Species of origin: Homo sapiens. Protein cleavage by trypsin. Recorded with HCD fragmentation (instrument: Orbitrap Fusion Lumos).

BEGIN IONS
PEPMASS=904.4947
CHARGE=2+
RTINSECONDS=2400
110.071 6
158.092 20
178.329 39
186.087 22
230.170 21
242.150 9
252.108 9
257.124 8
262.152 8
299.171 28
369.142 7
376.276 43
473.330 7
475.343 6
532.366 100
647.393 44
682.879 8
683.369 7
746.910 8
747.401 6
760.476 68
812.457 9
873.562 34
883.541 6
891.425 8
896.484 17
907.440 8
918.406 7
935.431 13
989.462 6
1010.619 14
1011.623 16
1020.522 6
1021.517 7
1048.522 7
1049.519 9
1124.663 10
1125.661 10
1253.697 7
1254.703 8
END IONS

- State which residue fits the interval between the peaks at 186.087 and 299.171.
  Subtraction gives 113.084, which matches the residue mass of leucine or isoleucine (L/I) (113.084).

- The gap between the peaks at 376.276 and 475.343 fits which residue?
  Gap: 99.067 | Match: valine (V) | Residue mass: 99.068

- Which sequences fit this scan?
  NALQQENHIIDGVK(+229.16)
Certainty: near certain

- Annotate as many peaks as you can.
  376.28: y1, 475.34: y2, 532.37: y3, 647.39: y4, 760.48: y5, 873.56: y6, 1010.62: y7, 1124.66: y8, 1253.70: y9, 186.09: b2, 299.17: b3, 935.43: b8, 1048.52: b9, 682.88: y10-NH3^2, 918.41: b8-NH3, 158.09: a2, 907.44: a8, 1020.52: a9, 242.15: internal LQ, 252.11: internal NH, 257.12: internal QQ, 110.07: immonium H, 230.17: intact tag, 1011.62: y7+i, 1021.52: a9+i, 1049.52: b9+i, 1125.66: y8+i, 1254.70: y9+i

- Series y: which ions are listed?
  y1, y2, y3, y4, y5, y6, y7, y8 and y9.